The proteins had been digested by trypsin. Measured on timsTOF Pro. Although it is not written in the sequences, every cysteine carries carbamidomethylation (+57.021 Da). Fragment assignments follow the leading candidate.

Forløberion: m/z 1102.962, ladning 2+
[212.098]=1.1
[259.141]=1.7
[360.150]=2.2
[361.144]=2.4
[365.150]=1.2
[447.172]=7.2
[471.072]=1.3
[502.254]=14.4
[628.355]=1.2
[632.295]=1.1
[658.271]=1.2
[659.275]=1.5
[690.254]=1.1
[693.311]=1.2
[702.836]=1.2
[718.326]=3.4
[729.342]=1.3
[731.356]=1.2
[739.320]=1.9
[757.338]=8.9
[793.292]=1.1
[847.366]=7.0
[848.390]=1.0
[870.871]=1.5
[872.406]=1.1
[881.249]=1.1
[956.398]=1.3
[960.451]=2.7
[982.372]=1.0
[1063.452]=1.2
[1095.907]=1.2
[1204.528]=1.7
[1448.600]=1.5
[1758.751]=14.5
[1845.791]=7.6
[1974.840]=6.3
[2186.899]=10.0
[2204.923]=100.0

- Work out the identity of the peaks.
  2204.923 [prec] | 1758.751 [y15] | 502.254 [y4] | 757.338 [b7] | 1845.791 [y16] | 447.172 [b4] | 847.366 [y7] | 1974.840 [y17] | 718.326 [y6] | 960.451 [y8] | 739.320 [b7-H2O] | 1204.528 [y10] | 1448.600 [y12] | 870.871 [y15-H2O 2+] | 729.342 [a7] | 658.271 [b6]

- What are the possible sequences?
  TEESPNVDEDELESEPEEK, probability 99%

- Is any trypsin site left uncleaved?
  No, none.

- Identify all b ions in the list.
  b4, b6 and b7.

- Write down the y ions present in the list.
  y4, y6, y7, y8, y10, y12, y15, y16 and y17.

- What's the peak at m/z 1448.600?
  m/z 1448.600 is identified as y12, representing the last 12 residues (DEDELESEPEEK), charge 1+.